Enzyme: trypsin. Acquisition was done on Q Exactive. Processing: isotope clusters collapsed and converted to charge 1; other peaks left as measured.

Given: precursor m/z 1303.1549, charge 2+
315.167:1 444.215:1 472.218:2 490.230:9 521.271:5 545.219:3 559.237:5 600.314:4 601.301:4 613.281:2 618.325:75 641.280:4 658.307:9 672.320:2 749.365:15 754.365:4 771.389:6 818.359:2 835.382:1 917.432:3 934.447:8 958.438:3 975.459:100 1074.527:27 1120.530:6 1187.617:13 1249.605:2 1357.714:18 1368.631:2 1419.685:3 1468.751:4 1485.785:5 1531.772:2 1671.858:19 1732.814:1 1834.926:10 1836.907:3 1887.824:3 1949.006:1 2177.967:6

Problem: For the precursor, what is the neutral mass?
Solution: It comes to 2604.295 Da, via (m/z − 1.00728) × 2.

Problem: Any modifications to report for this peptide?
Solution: No modifications to list.

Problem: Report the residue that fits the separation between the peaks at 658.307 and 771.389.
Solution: Subtraction gives 113.082, which matches the residue mass of leucine or isoleucine (L/I) (113.084).

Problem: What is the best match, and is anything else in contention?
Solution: VDESNILYWQGLIVPEMPPYNK (almost certain, 99%)

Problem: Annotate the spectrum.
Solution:
315.17	int(SNI)
472.22	int(PPYN)
521.27	y4
545.22	b5
601.30	y5-NH3
618.33	y5
641.28	b6-NH3
658.31	b6
749.37	y6
754.37	b7-NH3
771.39	b7
917.43	b8-NH3
934.45	b8
958.44	y8-NH3
975.46	y8
1074.53	y9
1120.53	b9
1187.62	y10
1357.71	y12
1468.75	y13-NH3
1485.79	y13
1531.77	b13
1671.86	y14
1834.93	y15

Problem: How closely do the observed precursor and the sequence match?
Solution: Referenced to the computed m/z of 1303.1540, the error is +0.7 ppm.

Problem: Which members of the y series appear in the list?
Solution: y4, y5, y6, y8, y9, y10, y12, y13, y14 and y15.

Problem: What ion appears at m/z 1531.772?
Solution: Identity of m/z 1531.772: b13 - the first 13 residues (VDESNILYWQGLI), charge 1+.